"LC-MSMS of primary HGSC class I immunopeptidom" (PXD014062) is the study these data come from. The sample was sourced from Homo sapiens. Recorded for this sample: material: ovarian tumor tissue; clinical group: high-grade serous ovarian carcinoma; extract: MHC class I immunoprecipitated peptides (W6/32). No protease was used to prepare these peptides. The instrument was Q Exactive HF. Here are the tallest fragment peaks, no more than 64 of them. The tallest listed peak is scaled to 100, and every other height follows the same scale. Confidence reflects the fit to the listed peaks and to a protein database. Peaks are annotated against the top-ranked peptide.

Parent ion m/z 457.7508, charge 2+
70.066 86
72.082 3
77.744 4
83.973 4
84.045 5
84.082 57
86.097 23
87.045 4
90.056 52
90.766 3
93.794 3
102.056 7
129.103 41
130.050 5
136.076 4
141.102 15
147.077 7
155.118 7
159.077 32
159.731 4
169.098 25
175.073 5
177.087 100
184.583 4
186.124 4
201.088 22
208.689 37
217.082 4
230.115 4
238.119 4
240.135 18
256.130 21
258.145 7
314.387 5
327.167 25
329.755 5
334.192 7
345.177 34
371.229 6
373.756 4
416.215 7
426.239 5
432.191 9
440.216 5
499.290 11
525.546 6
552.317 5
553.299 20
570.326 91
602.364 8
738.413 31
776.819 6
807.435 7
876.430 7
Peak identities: imm(P) 70.066, imm(E-H2O) 84.045, imm(K-NH3) 84.082, imm(L/I) 86.097, y1 90.056, imm(E) 102.056, internal AP-CO 141.102, y2-H2O 159.077, internal AP 169.098, y2 177.087, y3-H2O 230.115, internal PAS-H2O 238.119, b2-H2O 240.135, internal PAS 256.130, b2 258.145, y4-H2O 327.167, b6^2 334.192, y4 345.177, b3 371.229, y5 416.215, b4 499.290, b5-H2O 552.317, b5-NH3 553.299, b5 570.326, b7 738.413, b8-H2O 807.435
Candidates:
1. KEIQAPASA: near certain
PTMs: none
Elemental formula: C39H67N11O14
Theoretical neutral mass: 913.4869 Da
Error: +0.2 ppm
Share of listed intensity explained: 76%
Cleavages seen: 7 of 8
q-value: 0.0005
Source protein: U3 small nucleolar RNA-interacting protein 2 (RRP9, O43818)
Species: Homo sapiens
Observed mass: 913.487 Da
Residues whose order the peaks leave open: K1-E2